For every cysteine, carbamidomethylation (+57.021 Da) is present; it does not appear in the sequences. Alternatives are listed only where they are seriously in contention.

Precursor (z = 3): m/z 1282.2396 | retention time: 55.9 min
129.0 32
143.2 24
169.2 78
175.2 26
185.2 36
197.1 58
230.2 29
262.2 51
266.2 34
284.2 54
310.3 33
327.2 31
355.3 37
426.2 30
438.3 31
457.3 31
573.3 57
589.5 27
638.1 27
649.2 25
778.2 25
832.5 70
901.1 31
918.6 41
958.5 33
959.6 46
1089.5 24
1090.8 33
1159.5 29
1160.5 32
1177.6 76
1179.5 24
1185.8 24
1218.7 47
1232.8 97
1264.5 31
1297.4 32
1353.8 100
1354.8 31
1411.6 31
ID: AASPVLQEDIDIEGVQSEGQDNGAEDSGDTEDELRR
Reliability: good, 90%
PTMs: none | Chemical formula: C154H246N46O69 | Calculated mass: 3843.7155 Da | Bond coverage: 14 of 35 | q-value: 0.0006 | Source protein: DNA repair protein XRCC1 (XRCC1, P18887) | Protein positions: 459-494 | Protein's organism: Homo sapiens | Stretches of unproven order: L6-I10, G14-Q16, S17-D21, N22-D26, S27-D29, T30-D32, E33-R35
Peak identities: 175.2 = y1 +R, 573.3 = y4 +ELR, 918.6 = y7 +TED, 1177.6 = y10 +SGD, 589.5 = y10++, 832.5 = y15++, 1090.8 = y20++, 1232.8 = y23++ +GVQ, 1297.4 = y24++ +E, 1353.8 = y25++ +I, 1411.6 = y26++ +D, 143.2 = b2 +AA, 230.2 = b3 +S, 327.2 = b4 +P, 426.2 = b5 +V, 1159.5 = y10-H2O, 638.1 = y11-H2O++

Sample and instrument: Material from Homo sapiens was analysed. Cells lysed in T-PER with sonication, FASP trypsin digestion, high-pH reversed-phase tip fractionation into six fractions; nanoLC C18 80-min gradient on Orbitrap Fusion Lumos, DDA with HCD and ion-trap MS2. Recorded for this sample: run type: fraction series; strain: HCCLM3; material: cultured cells; health: hepatocellular carcinoma; medium: DMEM with 10% fetal bovine serum; extract: whole-cell lysate tryptic peptides, high-pH reversed-phase fractionated; fraction: 1. Proteins were digested with trypsin. MS/MS fragmentation: HCD. MS2 resolution: low (0.5 m/z tolerance).